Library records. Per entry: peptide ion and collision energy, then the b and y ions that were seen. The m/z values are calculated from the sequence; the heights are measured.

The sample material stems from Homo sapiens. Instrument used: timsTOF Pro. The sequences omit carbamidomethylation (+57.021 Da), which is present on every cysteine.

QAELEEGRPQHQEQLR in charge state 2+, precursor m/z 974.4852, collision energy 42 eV
416.262: 46% = y3
442.230: 88% = b4
545.304: 23% = y4
700.315: 23% = b6
913.437: 100% = b8

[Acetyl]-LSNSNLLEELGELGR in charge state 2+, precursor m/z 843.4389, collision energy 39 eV
243.134: 56% = b2
474.267: 10% = y4
558.252: 45% = b5
644.373: 24% = y6
671.336: 62% = b6
773.415: 50% = y7
784.420: 100% = b7
902.458: 39% = y8
913.463: 23% = b8
1015.542: 35% = y9
1329.701: 23% = y12

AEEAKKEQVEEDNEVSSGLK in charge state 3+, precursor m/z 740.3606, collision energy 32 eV
401.167: 100% = b4
491.282: 30% = y5
507.267: 87% = b9++
571.788: 70% = b10++
590.351: 23% = y6
786.399: 49% = b7
864.900: 50% = b15++
948.463: 45% = y9
1009.997: 95% = y18++

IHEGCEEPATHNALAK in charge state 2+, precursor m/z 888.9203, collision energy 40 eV
218.150: 12% = y2
251.150: 26% = b2
331.234: 16% = y3
380.193: 100% = b3
402.271: 15% = y4
437.214: 17% = b4
516.314: 30% = y5
597.245: 25% = b5
653.373: 12% = y6
726.288: 38% = b6
754.421: 34% = y7
825.458: 8% = y8
855.330: 36% = b7
922.510: 33% = y9
952.383: 8% = b8
1023.420: 21% = b9
1051.553: 22% = y10
1124.468: 6% = b10
1180.596: 7% = y11
1261.527: 6% = b11
1340.626: 6% = y12
1375.570: 11% = b12
1397.648: 9% = y13
1526.690: 12% = y14

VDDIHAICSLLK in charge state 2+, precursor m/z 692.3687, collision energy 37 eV
215.103: 25% = b2
260.197: 26% = y2
330.130: 94% = b3
373.281: 39% = y3
443.214: 63% = b4
460.313: 41% = y4
580.273: 100% = b5
620.344: 54% = y5
651.310: 43% = b6
733.428: 72% = y6
764.394: 45% = b7
804.465: 74% = y7
924.424: 34% = b8
941.524: 51% = y8
1011.456: 34% = b9
1054.608: 6% = y9
1124.541: 6% = b10
1169.635: 16% = y10
1284.662: 6% = y11

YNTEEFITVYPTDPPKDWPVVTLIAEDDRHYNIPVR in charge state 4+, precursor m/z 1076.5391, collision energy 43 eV
278.114: 100% = b2
508.204: 22% = b4
637.246: 32% = b5
784.315: 30% = b6
897.399: 27% = b7
1054.590: 43% = y8
1097.515: 46% = b9
1169.617: 12% = y9
1522.285: 47% = y26++

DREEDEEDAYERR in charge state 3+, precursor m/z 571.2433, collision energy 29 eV
331.220: 44% = y2
347.685: 100% = y5++
401.178: 24% = b3
405.199: 83% = y6++
469.720: 5% = y7++
530.221: 39% = b4
534.241: 39% = y8++
591.755: 31% = y9++
623.326: 23% = y4
645.247: 18% = b5
694.363: 5% = y5
720.797: 26% = y11++
769.305: 37% = b12++
774.290: 33% = b6
809.390: 6% = y6
903.333: 7% = b7
1018.360: 18% = b8
1381.503: 12% = b11

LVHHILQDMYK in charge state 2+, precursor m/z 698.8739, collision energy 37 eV
310.176: 28% = y2
350.219: 100% = b3
441.217: 82% = y3
487.278: 9% = b4
556.244: 54% = y4
600.362: 34% = b5
684.302: 84% = y5
713.446: 54% = b6
797.386: 40% = y6
841.504: 25% = b7
910.470: 78% = y7
956.531: 39% = b8
1047.529: 38% = y8
1087.572: 57% = b9

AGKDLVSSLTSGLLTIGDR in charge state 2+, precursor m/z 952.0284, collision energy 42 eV
347.167: 28% = y3
372.188: 11% = b4
460.251: 71% = y4
485.272: 91% = b5
561.299: 29% = y5
584.340: 100% = b6
671.372: 39% = b7
674.383: 78% = y6
758.404: 81% = b8
787.467: 49% = y7
844.489: 24% = y8
871.488: 22% = b9
931.521: 66% = y9
972.536: 27% = b10
1032.568: 29% = y10
1229.674: 53% = b13
1319.717: 14% = y13

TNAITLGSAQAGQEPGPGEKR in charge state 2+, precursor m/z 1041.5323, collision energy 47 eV
287.135: 81% = b3
303.214: 68% = y2
400.219: 14% = b4
501.267: 67% = b5
586.331: 73% = y5
614.351: 26% = b6
671.372: 43% = b7
740.405: 32% = y7
758.404: 26% = b8
829.441: 41% = b9
869.448: 100% = y8
997.506: 27% = y9
1054.528: 57% = y10
1125.565: 63% = y11
1324.660: 14% = y13
1342.660: 63% = b14

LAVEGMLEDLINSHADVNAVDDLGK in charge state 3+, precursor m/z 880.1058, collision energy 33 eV
204.134: 47% = y2
284.197: 58% = b3
317.218: 14% = y3
413.239: 75% = b4
432.245: 52% = y4
470.261: 67% = b5
523.262: 64% = y10++
547.272: 33% = y5
601.301: 68% = b6
646.341: 93% = y6
670.826: 67% = y13++
714.385: 28% = b7
717.378: 14% = y7
727.847: 98% = y14++
784.389: 79% = y15++
831.421: 42% = y8
840.931: 12% = y16++
843.428: 100% = b8
854.914: 70% = b16++
898.445: 15% = y17++
961.470: 14% = b18++
962.966: 52% = y18++
996.988: 48% = b19++
1019.508: 49% = y19++
1045.516: 28% = y10
1046.523: 12% = b20++
1085.028: 27% = y20++
1113.539: 41% = y21++
1116.553: 16% = y11
1178.060: 95% = y22++
1227.594: 47% = y23++
1263.113: 62% = y24++